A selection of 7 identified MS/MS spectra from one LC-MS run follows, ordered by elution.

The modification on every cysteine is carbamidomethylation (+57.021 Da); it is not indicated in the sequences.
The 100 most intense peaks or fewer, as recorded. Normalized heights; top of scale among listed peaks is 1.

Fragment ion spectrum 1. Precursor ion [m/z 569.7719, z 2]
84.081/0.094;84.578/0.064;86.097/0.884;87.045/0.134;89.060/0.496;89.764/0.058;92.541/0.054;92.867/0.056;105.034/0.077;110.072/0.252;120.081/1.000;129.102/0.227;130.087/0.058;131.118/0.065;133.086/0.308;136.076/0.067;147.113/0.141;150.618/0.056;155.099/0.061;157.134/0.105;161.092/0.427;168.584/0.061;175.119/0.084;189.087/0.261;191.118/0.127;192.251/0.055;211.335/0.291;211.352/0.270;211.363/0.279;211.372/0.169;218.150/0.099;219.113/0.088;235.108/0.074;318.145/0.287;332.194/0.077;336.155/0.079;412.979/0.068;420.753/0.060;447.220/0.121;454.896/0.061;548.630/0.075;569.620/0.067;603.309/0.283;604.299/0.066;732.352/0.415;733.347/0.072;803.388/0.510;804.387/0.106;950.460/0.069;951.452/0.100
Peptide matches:
1. TSFAEGVDNAK 99%
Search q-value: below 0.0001
Peaks accounted for:
* 84.08 = imm K-NH3
* 120.08 = imm F
* 129.10 = y1-H2O
* 130.09 = y1-NH3
* 147.11 = y1
* 161.09 = a2
* 189.09 = b2
* 191.12 = internal-FA-CO
* 218.15 = y2
* 219.11 = internal-FA
* 235.11 = internal-SF
* 318.15 = b3-H2O
* 332.19 = y3
* 336.16 = b3
* 447.22 = y4
* 603.31 = y6
* 732.35 = y7
* 803.39 = y8
* 804.39 = y8 iso1
* 950.46 = y9

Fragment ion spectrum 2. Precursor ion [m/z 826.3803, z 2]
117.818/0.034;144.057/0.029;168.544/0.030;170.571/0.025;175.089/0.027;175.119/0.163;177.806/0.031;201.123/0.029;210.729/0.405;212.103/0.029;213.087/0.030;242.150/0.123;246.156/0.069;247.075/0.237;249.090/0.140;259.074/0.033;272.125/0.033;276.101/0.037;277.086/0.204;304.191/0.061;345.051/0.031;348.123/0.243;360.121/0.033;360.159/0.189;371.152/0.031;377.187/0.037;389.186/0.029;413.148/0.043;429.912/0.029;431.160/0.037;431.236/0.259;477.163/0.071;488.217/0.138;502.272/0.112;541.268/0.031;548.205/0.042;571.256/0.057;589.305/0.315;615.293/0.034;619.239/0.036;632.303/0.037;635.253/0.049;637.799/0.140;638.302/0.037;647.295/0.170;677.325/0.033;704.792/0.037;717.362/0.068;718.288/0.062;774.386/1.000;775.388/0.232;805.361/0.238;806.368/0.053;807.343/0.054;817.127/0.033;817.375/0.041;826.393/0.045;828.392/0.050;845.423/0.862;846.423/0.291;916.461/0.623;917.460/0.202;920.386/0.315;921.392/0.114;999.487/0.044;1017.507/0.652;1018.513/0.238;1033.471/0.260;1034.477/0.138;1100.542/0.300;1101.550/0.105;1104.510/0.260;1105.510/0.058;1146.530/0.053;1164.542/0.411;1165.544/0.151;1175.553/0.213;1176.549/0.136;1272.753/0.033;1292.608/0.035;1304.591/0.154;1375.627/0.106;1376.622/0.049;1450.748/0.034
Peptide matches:
1. MDLQM(ox)TAAGQSAGQAR 99%
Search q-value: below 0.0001
Peaks accounted for:
* 175.12 = y1
* 242.15 = internal-LQ
* 246.16 = y2
* 247.08 = b2
* 249.09 = internal-M(ox)T
* 276.10 = internal-QM(ox)
* 360.16 = b3
* 389.19 = internal-LQM(ox)
* 431.24 = y4
* 488.22 = b4
* 502.27 = y5
* 571.26 = b5-CH4SO
* 589.31 = y6
* 635.25 = b5
* 637.80 = y13-H2O^2+
* 638.30 = y13-H2O^2+ iso1
* 717.36 = y7
* 718.29 = b6-H2O
* 774.39 = y8
* 775.39 = y8 iso1
* 807.34 = b7
* 817.38 = precursor-H2O^2+
* 828.39 = y9-NH3
* 845.42 = y9
* 846.42 = y9 iso1
* 916.46 = y10
* 917.46 = y10 iso1
* 1017.51 = y11
* 1018.51 = y11 iso1
* 1100.54 = y12-CH4SO
* 1101.55 = y12-CH4SO iso1
* 1146.53 = y12-H2O
* 1164.54 = y12
* 1165.54 = y12 iso1
* 1292.61 = y13

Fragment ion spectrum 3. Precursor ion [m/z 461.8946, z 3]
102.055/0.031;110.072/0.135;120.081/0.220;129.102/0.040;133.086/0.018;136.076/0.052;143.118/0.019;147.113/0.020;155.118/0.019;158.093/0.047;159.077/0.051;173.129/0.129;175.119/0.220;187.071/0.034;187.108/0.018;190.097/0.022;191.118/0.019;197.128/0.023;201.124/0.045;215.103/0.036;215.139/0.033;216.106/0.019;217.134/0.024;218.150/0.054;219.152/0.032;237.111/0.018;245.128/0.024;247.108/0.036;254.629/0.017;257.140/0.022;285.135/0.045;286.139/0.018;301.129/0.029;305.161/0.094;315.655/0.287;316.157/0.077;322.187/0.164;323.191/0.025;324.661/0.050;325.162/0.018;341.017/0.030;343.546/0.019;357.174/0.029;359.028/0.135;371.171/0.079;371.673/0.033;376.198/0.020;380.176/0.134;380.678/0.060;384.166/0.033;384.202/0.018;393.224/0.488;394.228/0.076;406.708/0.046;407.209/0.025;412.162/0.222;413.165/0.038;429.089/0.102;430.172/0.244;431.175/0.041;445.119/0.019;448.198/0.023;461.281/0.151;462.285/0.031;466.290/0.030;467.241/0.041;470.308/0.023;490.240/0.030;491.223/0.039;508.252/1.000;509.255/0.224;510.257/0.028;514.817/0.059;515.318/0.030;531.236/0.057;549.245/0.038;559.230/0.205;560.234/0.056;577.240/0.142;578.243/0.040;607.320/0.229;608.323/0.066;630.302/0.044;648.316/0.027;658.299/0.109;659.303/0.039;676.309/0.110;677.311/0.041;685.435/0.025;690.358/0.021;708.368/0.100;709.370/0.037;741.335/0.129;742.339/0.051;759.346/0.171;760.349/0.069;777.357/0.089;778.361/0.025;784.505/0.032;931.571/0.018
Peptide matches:
1. EYHFVTVDAFR 99%
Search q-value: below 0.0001
Peaks accounted for:
* 102.06 = a1
* 110.07 = imm H
* 120.08 = imm F
* 136.08 = imm Y
* 158.09 = y1-NH3
* 159.08 = internal-DA-CO
* 173.13 = internal-VT-CO
* 175.12 = y1
* 187.07 = internal-DA
* 187.11 = internal-VD-CO
* 201.12 = internal-VT
* 215.10 = internal-VD
* 254.63 = y4^2+
* 257.14 = internal-HF-CO
* 285.14 = internal-HF
* 286.14 = internal-VDA
* 301.13 = internal-YH
* 305.16 = y2-NH3
* 322.19 = y2
* 323.19 = y2 iso1
* 376.20 = y3-NH3
* 380.18 = b6-H2O^2+
* 380.68 = b6-H2O^2+ iso1
* 384.20 = internal-HFV
* 393.22 = y3
* 394.23 = y3 iso1
* 412.16 = b3-H2O
* 413.17 = b3-H2O iso1
* 430.17 = b3
* 431.18 = b3 iso1
* 448.20 = internal-YHF
* 490.24 = y4-H2O
* 491.22 = y4-NH3
* 508.25 = y4
* 509.26 = y4 iso1
* 510.26 = y4 iso2
* 549.25 = a4
* 559.23 = b4-H2O
* 560.23 = b4-H2O iso1
* 577.24 = b4
* 578.24 = b4 iso1
* 607.32 = y5
* 608.32 = y5 iso1
* 648.32 = a5
* 658.30 = b5-H2O
* 659.30 = b5-H2O iso1
* 676.31 = b5
* 677.31 = b5 iso1
* 690.36 = y6-H2O
* 708.37 = y6
* 709.37 = y6 iso1
* 759.35 = b6-H2O
* 760.35 = b6-H2O iso1
* 777.36 = b6
* 778.36 = b6 iso1

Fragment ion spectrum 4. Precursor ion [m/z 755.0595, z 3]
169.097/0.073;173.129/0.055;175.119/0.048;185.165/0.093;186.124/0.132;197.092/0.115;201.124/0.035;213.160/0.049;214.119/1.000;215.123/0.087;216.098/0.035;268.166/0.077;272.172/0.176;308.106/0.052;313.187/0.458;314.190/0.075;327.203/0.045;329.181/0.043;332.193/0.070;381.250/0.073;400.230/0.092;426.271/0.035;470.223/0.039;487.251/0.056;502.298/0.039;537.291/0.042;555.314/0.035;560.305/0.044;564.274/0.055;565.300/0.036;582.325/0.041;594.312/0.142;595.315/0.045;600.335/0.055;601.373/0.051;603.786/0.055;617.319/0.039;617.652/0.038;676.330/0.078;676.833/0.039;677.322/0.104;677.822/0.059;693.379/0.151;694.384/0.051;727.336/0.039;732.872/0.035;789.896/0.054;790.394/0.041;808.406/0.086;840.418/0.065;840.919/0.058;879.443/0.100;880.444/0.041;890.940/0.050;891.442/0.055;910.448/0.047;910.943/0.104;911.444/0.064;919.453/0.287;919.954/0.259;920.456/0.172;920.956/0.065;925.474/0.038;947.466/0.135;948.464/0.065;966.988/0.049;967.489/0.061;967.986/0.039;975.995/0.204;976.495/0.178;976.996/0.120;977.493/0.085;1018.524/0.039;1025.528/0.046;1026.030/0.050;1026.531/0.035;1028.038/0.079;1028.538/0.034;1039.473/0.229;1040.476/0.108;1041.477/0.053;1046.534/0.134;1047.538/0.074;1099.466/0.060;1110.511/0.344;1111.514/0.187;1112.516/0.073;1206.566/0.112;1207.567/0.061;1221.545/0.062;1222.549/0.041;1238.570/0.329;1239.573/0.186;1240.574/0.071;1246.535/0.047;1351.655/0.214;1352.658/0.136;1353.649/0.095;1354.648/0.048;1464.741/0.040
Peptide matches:
1. VNVLGTTNLLQACADVGHQPR 99%
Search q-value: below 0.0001
Peaks accounted for:
* 175.12 = y1
* 185.17 = internal-VL-CO
* 186.12 = a2
* 197.09 = b2-NH3
* 213.16 = internal-VL
* 214.12 = b2
* 215.12 = b2 iso1
* 216.10 = internal-TN
* 272.17 = y2
* 313.19 = b3
* 314.19 = b3 iso1
* 327.20 = internal-NVL
* 329.18 = internal-TNL
* 400.23 = y3
* 426.27 = b4
* 537.29 = y4
* 594.31 = y5
* 595.32 = y5 iso1
* 676.33 = y12^2+
* 676.83 = y12^2+ iso1
* 693.38 = y6
* 694.38 = y6 iso1
* 732.87 = y13^2+
* 789.90 = y14^2+
* 790.39 = y14^2+ iso1
* 808.41 = y7
* 840.42 = y15^2+
* 840.92 = y15^2+ iso1
* 879.44 = y8
* 880.44 = y8 iso1
* 890.94 = y16^2+
* 891.44 = y16^2+ iso1
* 910.45 = y17-H2O^2+
* 910.94 = y17-NH3^2+
* 911.44 = y17-NH3^2+ iso1
* 919.45 = y17^2+
* 919.95 = y17^2+ iso1
* 920.46 = y17^2+ iso2
* 920.96 = y17^2+ iso3
* 966.99 = y18-H2O^2+
* 967.49 = y18-H2O^2+ iso1
* 967.99 = y18-H2O^2+ iso2
* 976.00 = y18^2+
* 976.50 = y18^2+ iso1
* 977.00 = y18^2+ iso2
* 977.49 = y18^2+ iso3
* 1025.53 = y19^2+
* 1026.03 = y19^2+ iso1
* 1026.53 = y19^2+ iso2
* 1039.47 = y9
* 1040.48 = y9 iso1
* 1041.48 = y9 iso2
* 1110.51 = y10
* 1111.51 = y10 iso1
* 1112.52 = y10 iso2
* 1221.55 = y11-NH3
* 1222.55 = y11-NH3 iso1
* 1238.57 = y11
* 1239.57 = y11 iso1
* 1240.57 = y11 iso2
* 1351.66 = y12
* 1352.66 = y12 iso1
* 1464.74 = y13

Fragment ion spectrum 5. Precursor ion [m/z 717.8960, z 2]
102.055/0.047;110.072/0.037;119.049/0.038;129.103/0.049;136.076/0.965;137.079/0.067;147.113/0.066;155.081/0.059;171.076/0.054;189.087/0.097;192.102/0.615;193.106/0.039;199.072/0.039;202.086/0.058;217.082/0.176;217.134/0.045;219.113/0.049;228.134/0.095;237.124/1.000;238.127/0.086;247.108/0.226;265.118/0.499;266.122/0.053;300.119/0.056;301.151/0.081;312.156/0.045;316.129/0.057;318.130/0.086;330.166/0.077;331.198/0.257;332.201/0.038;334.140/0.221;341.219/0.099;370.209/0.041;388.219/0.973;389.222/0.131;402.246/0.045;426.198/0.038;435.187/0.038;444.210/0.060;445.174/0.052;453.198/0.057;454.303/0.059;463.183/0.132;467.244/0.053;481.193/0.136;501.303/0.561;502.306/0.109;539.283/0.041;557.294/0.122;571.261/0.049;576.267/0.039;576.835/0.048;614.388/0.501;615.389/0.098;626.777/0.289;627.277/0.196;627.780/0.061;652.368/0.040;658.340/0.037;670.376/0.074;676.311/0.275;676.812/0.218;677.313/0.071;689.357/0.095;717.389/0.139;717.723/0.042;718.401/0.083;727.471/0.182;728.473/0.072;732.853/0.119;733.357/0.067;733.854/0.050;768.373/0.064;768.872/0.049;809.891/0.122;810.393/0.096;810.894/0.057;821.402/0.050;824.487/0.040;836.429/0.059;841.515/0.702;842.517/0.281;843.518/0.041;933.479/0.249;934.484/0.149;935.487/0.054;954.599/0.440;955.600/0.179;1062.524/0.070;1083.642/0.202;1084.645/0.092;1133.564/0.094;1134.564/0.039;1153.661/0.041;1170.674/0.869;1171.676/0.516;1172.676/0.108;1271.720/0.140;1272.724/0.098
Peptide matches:
1. YTSEINIIIGPSK 99%
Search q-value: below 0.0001
Peaks accounted for:
* 102.06 = imm E
* 129.10 = y1-H2O
* 136.08 = imm Y
* 137.08 = imm Y iso1
* 147.11 = y1
* 155.08 = internal-GP
* 171.08 = internal-TS-H2O
* 189.09 = internal-TS
* 199.07 = internal-SE-H2O
* 217.08 = internal-SE
* 228.13 = internal-IN
* 237.12 = a2
* 238.13 = a2 iso1
* 247.11 = b2-H2O
* 265.12 = b2
* 266.12 = b2 iso1
* 300.12 = internal-TSE-H2O
* 312.16 = internal-SEI-H2O
* 318.13 = internal-TSE
* 330.17 = internal-SEI
* 331.20 = y3
* 332.20 = y3 iso1
* 334.14 = b3-H2O
* 341.22 = internal-INI
* 370.21 = y4-H2O
* 388.22 = y4
* 389.22 = y4 iso1
* 444.21 = internal-SEIN
* 453.20 = a4
* 454.30 = internal-INII
* 463.18 = b4-H2O
* 481.19 = b4
* 501.30 = y5
* 502.31 = y5 iso1
* 576.27 = b5-H2O
* 576.84 = y11-H2O^2+
* 614.39 = y6
* 615.39 = y6 iso1
* 727.47 = y7
* 728.47 = y7 iso1
* 821.40 = b7
* 824.49 = y8-NH3
* 841.52 = y8
* 842.52 = y8 iso1
* 843.52 = y8 iso2
* 954.60 = y9
* 955.60 = y9 iso1
* 1083.64 = y10
* 1084.65 = y10 iso1
* 1170.67 = y11
* 1171.68 = y11 iso1
* 1172.68 = y11 iso2
* 1271.72 = y12
* 1272.72 = y12 iso1
Further peaks fit a co-eluting peptide: WRDGAAHSGDAQVLATVAEPFSAEGGLR, charge 4, m/z 717.86; its peaks: y4 402.25, y7 689.36, y8 836.43, y9 933.48, y10 1062.52, y11 1133.56

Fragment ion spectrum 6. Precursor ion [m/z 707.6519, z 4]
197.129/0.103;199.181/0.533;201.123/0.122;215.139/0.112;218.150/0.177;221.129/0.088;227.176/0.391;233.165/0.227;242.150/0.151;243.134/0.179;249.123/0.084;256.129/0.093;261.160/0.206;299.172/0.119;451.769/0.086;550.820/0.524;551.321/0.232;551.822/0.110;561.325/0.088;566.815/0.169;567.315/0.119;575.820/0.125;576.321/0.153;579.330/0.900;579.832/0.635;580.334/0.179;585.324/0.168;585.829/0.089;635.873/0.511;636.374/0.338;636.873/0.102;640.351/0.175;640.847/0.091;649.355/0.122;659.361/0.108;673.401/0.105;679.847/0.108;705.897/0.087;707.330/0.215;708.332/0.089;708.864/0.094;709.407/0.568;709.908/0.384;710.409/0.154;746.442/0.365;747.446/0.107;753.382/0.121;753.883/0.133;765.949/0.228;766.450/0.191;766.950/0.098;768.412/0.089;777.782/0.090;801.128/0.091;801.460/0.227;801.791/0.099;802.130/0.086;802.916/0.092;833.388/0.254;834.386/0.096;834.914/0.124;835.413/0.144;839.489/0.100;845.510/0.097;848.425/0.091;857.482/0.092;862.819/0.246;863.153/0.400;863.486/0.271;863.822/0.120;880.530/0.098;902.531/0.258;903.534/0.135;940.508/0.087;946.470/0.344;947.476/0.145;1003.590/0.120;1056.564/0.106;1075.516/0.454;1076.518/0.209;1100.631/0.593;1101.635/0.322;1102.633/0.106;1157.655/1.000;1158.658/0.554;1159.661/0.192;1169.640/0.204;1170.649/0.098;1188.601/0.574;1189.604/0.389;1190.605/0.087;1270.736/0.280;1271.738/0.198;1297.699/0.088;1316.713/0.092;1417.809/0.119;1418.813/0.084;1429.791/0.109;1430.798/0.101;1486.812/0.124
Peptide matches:
1. AGLGQANRPIATFLFLGPTGVGKTELAK 99%
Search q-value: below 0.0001
Peaks accounted for:
* 201.12 = y2-NH3
* 215.14 = internal-EL-CO
* 218.15 = y2
* 221.13 = internal-TF-CO
* 233.17 = internal-FL-CO
* 242.15 = b3
* 243.13 = internal-EL
* 249.12 = internal-TF
* 256.13 = internal-GPT
* 261.16 = internal-FL
* 299.17 = b4
* 451.77 = y9^2+
* 550.82 = y11^2+
* 551.32 = y11^2+ iso1
* 551.82 = y11^2+ iso2
* 561.33 = y5
* 566.82 = b12-H2O^2+
* 567.32 = b12-H2O^2+ iso1
* 575.82 = b12^2+
* 576.32 = b12^2+ iso1
* 579.33 = y12^2+
* 579.83 = y12^2+ iso1
* 580.33 = y12^2+ iso2
* 635.87 = y13^2+
* 636.37 = y13^2+ iso1
* 636.87 = y13^2+ iso2
* 640.35 = b13-H2O^2+
* 640.85 = b13-H2O^2+ iso1
* 649.36 = b13^2+
* 705.90 = b14^2+
* 709.41 = y14^2+
* 709.91 = y14^2+ iso1
* 710.41 = y14^2+ iso2
* 746.44 = y7
* 747.45 = y7 iso1
* 765.95 = y15^2+
* 766.45 = y15^2+ iso1
* 766.95 = y15^2+ iso2
* 768.41 = b8
* 801.13 = y23^3+
* 801.46 = y23^3+ iso1
* 801.79 = y23^3+ iso2
* 802.13 = y23^3+ iso3
* 839.49 = y16^2+
* 845.51 = y8
* 862.82 = y25^3+
* 863.15 = y25^3+ iso1
* 863.49 = y25^3+ iso2
* 863.82 = y25^3+ iso3
* 902.53 = y9
* 903.53 = y9 iso1
* 1100.63 = y11
* 1101.64 = y11 iso1
* 1102.63 = y11 iso2
* 1157.66 = y12
* 1158.66 = y12 iso1
* 1159.66 = y12 iso2
* 1270.74 = y13
* 1271.74 = y13 iso1
* 1297.70 = b13
* 1417.81 = y14
* 1418.81 = y14 iso1

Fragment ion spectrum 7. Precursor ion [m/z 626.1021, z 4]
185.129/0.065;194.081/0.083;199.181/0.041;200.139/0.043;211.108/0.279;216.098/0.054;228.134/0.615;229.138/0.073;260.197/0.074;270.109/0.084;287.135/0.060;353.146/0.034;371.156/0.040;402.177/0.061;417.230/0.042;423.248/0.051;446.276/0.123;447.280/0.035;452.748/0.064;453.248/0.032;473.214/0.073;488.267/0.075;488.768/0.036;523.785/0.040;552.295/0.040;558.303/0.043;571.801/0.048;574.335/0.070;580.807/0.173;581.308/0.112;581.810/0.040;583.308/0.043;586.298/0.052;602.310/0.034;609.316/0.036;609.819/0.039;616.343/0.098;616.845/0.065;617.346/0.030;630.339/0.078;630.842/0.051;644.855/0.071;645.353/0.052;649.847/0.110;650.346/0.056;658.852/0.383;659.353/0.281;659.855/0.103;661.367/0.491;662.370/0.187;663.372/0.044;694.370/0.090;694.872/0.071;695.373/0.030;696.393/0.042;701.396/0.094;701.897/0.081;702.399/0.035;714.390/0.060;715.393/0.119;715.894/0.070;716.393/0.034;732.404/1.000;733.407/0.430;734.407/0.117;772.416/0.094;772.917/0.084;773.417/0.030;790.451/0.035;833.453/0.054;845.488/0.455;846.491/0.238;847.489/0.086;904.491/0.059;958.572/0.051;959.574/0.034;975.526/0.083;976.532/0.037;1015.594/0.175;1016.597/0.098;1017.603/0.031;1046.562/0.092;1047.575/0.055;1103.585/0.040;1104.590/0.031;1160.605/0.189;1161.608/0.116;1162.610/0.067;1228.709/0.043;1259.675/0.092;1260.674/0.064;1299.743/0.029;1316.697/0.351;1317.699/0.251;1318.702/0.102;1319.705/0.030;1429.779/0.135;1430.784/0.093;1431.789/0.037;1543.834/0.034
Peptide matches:
1. VQPGDTVLLHAAAGGVGLIASQWLK 99%
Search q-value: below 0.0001
Peaks accounted for:
* 185.13 = internal-IA
* 200.14 = a2
* 211.11 = b2-NH3
* 216.10 = internal-SQ
* 228.13 = b2
* 229.14 = b2 iso1
* 260.20 = y2
* 270.11 = internal-PGD
* 287.14 = internal-ASQ
* 371.16 = internal-PGDT
* 402.18 = internal-SQW
* 423.25 = y7^2+
* 446.28 = y3
* 447.28 = y3 iso1
* 473.21 = internal-ASQW
* 574.34 = y4
* 583.31 = internal-PGDTVL
* 661.37 = y5
* 662.37 = y5 iso1
* 663.37 = y5 iso2
* 694.37 = b15^2+
* 694.87 = b15^2+ iso1
* 695.37 = b15^2+ iso2
* 714.39 = y6-H2O
* 732.40 = y6
* 733.41 = y6 iso1
* 734.41 = y6 iso2
* 772.42 = b17^2+
* 772.92 = b17^2+ iso1
* 773.42 = b17^2+ iso2
* 845.49 = y7
* 846.49 = y7 iso1
* 847.49 = y7 iso2
* 958.57 = y8
* 959.57 = y8 iso1
* 1015.59 = y9
* 1016.60 = y9 iso1
* 1017.60 = y9 iso2
* 1228.71 = y12
* 1299.74 = y13
* 1543.83 = b17

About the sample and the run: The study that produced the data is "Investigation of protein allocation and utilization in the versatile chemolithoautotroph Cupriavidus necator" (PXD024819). Sample: Cupriavidus necator H16. Recorded for this sample: strain: H16 (DSM 428); genome: GCA_000009285.2; material: whole cells; setting: chemostat steady state; medium: minimal medium, ammonium limitation (fructose carbon source); dilution rate: 0.25 per hour. The sample was digested using trypsin. Note that the data were acquired on Q Exactive HF with HCD fragmentation.